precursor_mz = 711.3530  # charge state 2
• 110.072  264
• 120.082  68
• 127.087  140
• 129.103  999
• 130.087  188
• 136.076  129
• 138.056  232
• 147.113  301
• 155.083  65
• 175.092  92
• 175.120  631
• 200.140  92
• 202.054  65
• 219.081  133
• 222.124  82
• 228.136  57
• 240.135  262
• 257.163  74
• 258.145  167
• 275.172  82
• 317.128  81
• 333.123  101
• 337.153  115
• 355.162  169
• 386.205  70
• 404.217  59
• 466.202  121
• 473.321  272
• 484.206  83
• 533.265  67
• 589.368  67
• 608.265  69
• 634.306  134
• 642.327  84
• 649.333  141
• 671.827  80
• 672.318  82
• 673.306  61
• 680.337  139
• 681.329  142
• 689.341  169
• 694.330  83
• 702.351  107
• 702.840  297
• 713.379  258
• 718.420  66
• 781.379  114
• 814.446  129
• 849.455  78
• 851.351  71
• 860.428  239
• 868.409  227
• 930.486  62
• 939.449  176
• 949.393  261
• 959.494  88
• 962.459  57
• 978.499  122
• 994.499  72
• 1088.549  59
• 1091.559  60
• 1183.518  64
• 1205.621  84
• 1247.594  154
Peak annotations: y1-H2O+ = 129.103 | y1-NH3+ = 130.087 | y1+ = 147.113 | y2-H2O+ = 257.163 | y2-NH3+ = 258.145 | y2+ = 275.172 | y3-H2O+ = 386.205 | y3+ = 404.217 | y5+ = 634.306 | precursor-NH3++ = 702.351
Rank 1: KNKNGGTSTEEQK via the M+1 peak
Probability correct: 0.85
Mods: none | Formula: C56H97N19O24 | Intensity explained: 23% | Bond coverage: 4 of 12 | Neutral mass: 1420.691 Da (M+1 peak)

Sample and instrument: Enzyme used for proteolysis: trypsin. Fragmentation used: HCD.